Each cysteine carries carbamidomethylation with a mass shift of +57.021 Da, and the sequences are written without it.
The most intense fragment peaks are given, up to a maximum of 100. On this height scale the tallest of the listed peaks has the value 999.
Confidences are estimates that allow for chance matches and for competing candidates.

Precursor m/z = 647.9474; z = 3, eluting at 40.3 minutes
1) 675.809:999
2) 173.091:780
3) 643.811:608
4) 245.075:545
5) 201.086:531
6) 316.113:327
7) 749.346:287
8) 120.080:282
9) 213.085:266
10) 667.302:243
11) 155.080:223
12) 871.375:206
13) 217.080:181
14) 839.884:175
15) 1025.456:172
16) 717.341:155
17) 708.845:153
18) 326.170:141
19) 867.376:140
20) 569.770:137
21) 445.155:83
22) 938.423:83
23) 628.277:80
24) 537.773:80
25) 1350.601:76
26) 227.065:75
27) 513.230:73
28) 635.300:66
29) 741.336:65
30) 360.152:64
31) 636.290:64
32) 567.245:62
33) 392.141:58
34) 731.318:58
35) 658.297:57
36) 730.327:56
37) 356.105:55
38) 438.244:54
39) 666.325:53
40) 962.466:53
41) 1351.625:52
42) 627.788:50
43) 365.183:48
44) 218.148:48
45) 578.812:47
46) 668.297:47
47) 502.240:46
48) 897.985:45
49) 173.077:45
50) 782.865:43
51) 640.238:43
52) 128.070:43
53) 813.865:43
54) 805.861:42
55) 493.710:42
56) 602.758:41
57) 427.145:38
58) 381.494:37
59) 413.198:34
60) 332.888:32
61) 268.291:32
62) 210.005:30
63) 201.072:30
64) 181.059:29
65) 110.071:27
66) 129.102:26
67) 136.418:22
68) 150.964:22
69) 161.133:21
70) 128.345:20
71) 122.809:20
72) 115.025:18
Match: AEDEFPDLSAHNNHM[Oxidation]AK
P(correct): 99%
Could also be: n/a
PTMs: oxidation on M15
Chemical formula: C81H120N24O30S
Theoretical neutral mass: 1940.8323 Da
Mass error: -6.1 ppm
Intensity explained: 78%
From protein: Creatine kinase B-type (CKB, P12277)
Residues: 16-32
Precursor neutral mass: 1940.820 Da
Fragment annotation:
110.071	Imm-H
120.080	Imm-F
129.102	y_1-H2O
173.091	a_2
201.086	b_2
213.085	internal PD
217.080	internal ED-CO
218.148	y_2
227.065	internal ED-H2O
245.075	internal ED
316.113	b_3
326.170	internal PDL
360.152	internal FPD
365.183	y_3
392.141	internal DEF
413.198	internal PDLS
427.145	b_4-H2O
438.244	y_4-CH4SO
445.155	b_4
502.240	y_4
513.230	y_9++
537.773	y_10-CH4SO++
569.770	y_10++
643.811	y_12-CH4SO++
666.325	y_6-CH4SO
667.302	y_12-NH3++
675.809	y_12++
717.341	y_13-CH4SO++
730.327	y_6
749.346	y_13++
813.865	y_14++
867.376	y_7
871.375	y_15++
938.423	y_8
1025.456	y_9
1350.601	y_12

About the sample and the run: Taxon: Homo sapiens. The spectra were recorded with HCD fragmentation.